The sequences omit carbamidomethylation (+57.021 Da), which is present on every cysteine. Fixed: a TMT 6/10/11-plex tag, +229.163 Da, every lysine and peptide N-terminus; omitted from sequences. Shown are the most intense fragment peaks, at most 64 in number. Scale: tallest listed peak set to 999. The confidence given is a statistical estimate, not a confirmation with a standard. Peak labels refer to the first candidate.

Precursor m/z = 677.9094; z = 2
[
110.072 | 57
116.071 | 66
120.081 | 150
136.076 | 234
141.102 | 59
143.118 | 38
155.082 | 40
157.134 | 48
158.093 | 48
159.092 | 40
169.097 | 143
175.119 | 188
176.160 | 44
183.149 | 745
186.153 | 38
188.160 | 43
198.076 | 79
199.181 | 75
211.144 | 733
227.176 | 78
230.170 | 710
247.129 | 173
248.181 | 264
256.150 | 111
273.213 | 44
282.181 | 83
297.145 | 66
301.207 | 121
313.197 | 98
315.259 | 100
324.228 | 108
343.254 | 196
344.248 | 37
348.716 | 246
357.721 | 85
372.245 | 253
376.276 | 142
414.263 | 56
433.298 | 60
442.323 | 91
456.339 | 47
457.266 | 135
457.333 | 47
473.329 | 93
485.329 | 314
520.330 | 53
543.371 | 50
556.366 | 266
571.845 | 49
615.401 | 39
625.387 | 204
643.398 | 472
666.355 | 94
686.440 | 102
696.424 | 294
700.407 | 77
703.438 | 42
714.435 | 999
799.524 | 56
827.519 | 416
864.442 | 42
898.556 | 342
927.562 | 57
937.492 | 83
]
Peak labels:
247.129  y2
457.266  y4
301.207  b1
372.245  b2
485.329  b3
556.366  b4
643.398  b5
714.435  b6
827.519  b7
898.556  b8
625.387  b5-18
696.424  b6-18
273.213  a1
344.248  a2
457.333  a3
615.401  a5
686.440  a6
799.524  a7
282.181  internal-IAP
324.228  internal-PLL
230.170  intact tag
Best candidate: AAIASAIAPLLD (confident)
Modifications: only the fixed ones
Molecular formula: C59[13C]4H108N13[15N]O18
Calculated mass: 1353.8071 Da
Cleavages seen: 9 of 11

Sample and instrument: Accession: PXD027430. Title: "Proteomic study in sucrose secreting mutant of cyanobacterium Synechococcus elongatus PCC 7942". Taxonomy: Synechococcus elongatus PCC 7942 = FACHB-805. Conditions of this sample: strain: PCC 7942. The protease here was trypsin. Instrument for these spectra: Q Exactive HF.